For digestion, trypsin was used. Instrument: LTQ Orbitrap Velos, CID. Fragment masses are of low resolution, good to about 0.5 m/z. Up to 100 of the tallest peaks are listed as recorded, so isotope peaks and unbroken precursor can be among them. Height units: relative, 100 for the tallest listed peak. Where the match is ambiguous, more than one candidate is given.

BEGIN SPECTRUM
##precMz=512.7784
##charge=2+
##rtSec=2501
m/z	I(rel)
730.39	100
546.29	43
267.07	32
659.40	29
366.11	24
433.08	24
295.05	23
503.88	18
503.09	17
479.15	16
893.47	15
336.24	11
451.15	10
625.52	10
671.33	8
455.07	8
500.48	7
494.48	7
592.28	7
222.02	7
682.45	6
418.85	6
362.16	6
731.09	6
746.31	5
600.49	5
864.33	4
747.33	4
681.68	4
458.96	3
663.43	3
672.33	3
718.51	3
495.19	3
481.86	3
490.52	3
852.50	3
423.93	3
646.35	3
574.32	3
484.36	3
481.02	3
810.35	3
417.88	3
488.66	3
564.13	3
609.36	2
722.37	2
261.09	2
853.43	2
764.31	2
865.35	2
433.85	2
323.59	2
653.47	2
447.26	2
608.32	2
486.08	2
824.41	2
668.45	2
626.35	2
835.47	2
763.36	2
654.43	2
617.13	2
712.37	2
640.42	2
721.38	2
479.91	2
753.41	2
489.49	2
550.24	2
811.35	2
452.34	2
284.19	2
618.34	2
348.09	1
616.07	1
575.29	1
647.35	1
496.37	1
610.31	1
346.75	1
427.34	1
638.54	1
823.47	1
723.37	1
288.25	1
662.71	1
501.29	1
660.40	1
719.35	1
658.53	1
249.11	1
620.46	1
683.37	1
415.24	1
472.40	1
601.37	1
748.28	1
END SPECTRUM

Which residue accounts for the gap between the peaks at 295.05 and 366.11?
The gap is 71.06, which matches alanine (A), residue mass 71.04.

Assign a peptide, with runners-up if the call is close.
M[Oxidation]FAIATINK
Estimated probability: 0.90

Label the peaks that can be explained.
- 730.39: y(7)
- 546.29: y(5)
- 267.07: a(2)
- 659.40: y(6)
- 366.11: b(3)
- 295.05: b(2)
- 503.88: parent-H2O(2+)
- 479.15: b(4)
- 451.15: a(4)
- 746.31: b(7)-H2O
- 261.09: y(2)
- 764.31: b(7)
- 660.40: y(6) 13C

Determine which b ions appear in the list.
b2, b3, b4 and b7.